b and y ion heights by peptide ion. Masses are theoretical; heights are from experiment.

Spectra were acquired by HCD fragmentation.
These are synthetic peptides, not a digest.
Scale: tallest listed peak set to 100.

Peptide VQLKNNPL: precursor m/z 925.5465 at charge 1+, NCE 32
228.134 100 b2
229.155 35 y2
341.218 26 b3
343.198 9 y3
583.356 43 b5
585.336 31 y5
697.399 41 b6
698.420 11 y6

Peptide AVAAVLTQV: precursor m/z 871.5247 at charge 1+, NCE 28
171.113 5 b2
242.150 33 b3
246.145 15 y2
313.187 100 b4
347.193 15 y3
412.255 87 b5
460.277 11 y4
525.340 34 b6
559.345 5 y5
626.387 18 b7
630.382 1 y6
754.446 6 b8

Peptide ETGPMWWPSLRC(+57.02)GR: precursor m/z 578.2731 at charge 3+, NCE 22
231.098 4 b2
374.698 2 y6^2
423.224 37 y7^2
516.264 100 y8^2
548.272 2 y4
609.303 56 y9^2
674.824 8 y10^2
723.350 10 y11^2
751.861 28 y12^2
802.385 2 y13^2

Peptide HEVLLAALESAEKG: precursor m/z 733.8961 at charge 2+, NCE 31
204.134 80 y2
267.109 22 b2
333.177 22 y3
366.177 10 b3
367.713 7 b7^2
404.214 22 y4
424.255 5 b8^2
479.261 12 b4
488.777 7 b9^2
491.246 70 y5
532.293 12 b10^2
592.345 8 b5
620.289 40 y6
663.382 92 b6
696.380 8 b13^2
804.410 100 y8
847.504 43 b8
976.546 33 b9
1063.578 8 b10
1134.615 7 b11
1263.658 18 b12

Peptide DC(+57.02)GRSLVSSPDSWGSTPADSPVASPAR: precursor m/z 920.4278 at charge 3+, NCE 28
175.119 4 y1
343.209 10 y3
349.203 1 y7^2
430.241 8 y4
501.278 6 y5
534.278 31 y11^2
584.801 7 y12^2
587.761 1 b11^2
600.346 3 y6
631.278 3 b12^2
689.304 7 b6
697.399 21 y7
724.317 2 b13^2
752.828 7 b14^2
784.431 19 y8
788.372 25 b7
846.868 1 b16^2
875.404 13 b8
899.458 18 y9
962.436 26 b9
970.495 7 y10
1067.548 100 y11
1168.596 10 y12
1174.516 10 b11
1255.628 7 y13
1261.548 14 b12
1312.649 18 y14
1447.627 5 b13
1498.729 2 y15
1504.649 5 b14
1591.681 3 b15
1692.728 9 b16

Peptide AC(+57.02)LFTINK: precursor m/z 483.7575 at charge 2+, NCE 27
147.113 3 y1
232.075 67 b2
261.156 18 y2
345.159 13 b3
374.240 7 y3
448.239 22 y7^2
475.287 20 y4
492.228 1 b4
593.275 1 b5
622.356 65 y5
735.440 100 y6
895.471 5 y7